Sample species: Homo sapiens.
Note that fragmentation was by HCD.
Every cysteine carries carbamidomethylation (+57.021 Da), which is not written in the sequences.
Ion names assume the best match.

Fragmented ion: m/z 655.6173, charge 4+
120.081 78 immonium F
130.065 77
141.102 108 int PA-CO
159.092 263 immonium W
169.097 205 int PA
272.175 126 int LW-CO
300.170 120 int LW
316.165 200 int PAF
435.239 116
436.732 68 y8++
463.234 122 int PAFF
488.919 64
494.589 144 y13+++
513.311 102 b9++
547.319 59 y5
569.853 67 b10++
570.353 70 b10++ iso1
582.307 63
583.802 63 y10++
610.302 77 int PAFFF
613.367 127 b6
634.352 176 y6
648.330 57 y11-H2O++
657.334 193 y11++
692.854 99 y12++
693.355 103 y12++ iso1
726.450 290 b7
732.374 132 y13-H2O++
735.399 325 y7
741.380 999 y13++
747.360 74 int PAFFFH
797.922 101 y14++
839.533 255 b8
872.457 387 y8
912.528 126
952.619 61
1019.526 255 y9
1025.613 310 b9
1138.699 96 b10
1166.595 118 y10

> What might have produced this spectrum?
KKLDGAILWIPAFFFHTSATVTR 99%

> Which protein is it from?
Alpha-N-acetylneuraminate alpha-2,8-sialyltransferase ST8SIA3 (ST8SIA3, O43173), residues 236 to 258.

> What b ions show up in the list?
b6, b7, b8, b9 and b10.